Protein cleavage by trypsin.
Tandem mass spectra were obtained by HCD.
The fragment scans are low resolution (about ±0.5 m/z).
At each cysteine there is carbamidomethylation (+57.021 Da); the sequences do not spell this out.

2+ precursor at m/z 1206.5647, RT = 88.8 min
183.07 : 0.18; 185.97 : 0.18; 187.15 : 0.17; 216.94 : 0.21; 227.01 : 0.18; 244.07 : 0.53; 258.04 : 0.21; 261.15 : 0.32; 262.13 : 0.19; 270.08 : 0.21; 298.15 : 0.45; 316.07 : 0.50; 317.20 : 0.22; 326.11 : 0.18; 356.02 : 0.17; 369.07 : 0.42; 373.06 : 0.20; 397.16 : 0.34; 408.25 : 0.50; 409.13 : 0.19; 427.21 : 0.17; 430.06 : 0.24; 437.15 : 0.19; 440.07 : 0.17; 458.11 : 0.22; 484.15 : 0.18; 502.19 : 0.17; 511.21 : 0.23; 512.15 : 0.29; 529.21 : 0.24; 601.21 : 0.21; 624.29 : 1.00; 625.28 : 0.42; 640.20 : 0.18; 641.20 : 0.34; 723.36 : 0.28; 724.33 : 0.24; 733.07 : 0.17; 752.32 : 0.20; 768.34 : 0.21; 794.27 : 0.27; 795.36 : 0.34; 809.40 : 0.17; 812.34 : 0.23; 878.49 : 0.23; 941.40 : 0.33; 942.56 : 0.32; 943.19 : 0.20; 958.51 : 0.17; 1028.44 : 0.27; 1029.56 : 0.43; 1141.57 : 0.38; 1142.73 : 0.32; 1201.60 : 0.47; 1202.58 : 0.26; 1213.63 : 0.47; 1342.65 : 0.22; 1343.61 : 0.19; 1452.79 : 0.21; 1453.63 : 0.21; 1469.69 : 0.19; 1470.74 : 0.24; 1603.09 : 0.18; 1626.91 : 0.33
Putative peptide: EADVNEEGVQEALSFAVSEFNK
Chance of being right: 0.99
Molecular formula: C104H158N26O40; Mass error: +0.8 ppm; Explained intensity: 44%; Cleavages seen: 11 of 21; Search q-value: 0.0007; Stretches of unproven order: E1-D3, V4-N5, E6-V9, Q10-A12, S18-E19, N21-K22
Peaks accounted for: y5 at 624.29, y2-NH3 at 244.07, y3 at 408.25, b3 at 316.07, b3-H2O at 298.15, y5 isotope at 625.28, y10 at 1141.57, b4-H2O at 397.16, b6-NH3 at 641.20, y8 at 941.40, y10 isotope at 1142.73, y2 at 261.15, b5-NH3 at 512.15, y6 at 723.36, y7 at 794.27, y9 at 1028.44, b5 at 529.21, b5-H2O at 511.21, y3 isotope at 409.13, y13 at 1469.69, b6-H2O at 640.20, b2-H2O at 183.07